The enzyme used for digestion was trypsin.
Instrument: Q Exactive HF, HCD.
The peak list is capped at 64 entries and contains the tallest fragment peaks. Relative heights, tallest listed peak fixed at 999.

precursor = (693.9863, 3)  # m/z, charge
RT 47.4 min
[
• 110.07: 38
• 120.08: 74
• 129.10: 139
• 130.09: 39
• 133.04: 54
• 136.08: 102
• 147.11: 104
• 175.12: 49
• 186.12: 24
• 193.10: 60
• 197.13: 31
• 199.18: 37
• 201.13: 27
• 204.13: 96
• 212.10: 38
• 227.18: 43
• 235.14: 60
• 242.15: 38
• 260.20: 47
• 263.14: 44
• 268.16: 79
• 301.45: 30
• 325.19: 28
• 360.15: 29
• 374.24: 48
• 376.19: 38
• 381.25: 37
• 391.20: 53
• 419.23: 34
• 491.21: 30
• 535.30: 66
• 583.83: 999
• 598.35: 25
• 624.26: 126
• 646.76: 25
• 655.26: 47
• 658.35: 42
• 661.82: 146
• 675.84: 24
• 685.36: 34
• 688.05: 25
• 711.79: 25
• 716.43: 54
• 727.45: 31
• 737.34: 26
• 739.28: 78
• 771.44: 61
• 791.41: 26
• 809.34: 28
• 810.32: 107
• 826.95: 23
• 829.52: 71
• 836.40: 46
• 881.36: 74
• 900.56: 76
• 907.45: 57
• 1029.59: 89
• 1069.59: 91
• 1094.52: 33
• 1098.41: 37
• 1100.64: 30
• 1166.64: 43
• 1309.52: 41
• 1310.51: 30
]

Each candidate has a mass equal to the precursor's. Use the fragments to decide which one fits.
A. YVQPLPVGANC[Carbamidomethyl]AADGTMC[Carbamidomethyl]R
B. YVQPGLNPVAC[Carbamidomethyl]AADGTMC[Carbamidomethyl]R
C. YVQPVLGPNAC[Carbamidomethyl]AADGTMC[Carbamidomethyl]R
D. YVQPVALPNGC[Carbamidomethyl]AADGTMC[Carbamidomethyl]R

It is D, YVQPVALPNGC[Carbamidomethyl]AADGTMC[Carbamidomethyl]R.

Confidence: 99%
Fragment annotation:
| m/z | ion |
|---|---|
| 133.04 | imm C(cam) |
| 136.08 | imm Y |
| 175.12 | y1 |
| 235.14 | a2 |
| 263.14 | b2 |
| 268.16 | internal PVA |
| 325.19 | internal VQP |
| 381.25 | internal PVAL |
| 391.20 | b3 |
| 624.26 | y5 |
| 655.26 | y12²⁺ |
| 658.35 | b6 |
| 711.79 | y13²⁺ |
| 739.28 | y6 |
| 771.44 | b7 |
| 810.32 | y7 |
| 881.36 | y8 |
| 1098.41 | y10 |
| 1309.52 | y12 |
Probably mixed in: SSNAEAIQTIAVGK (2+), giving y1 147.11, y2 204.13, b4 360.15, y4 374.24, y7 716.43, y8 829.52, y9 900.56, y10 1029.59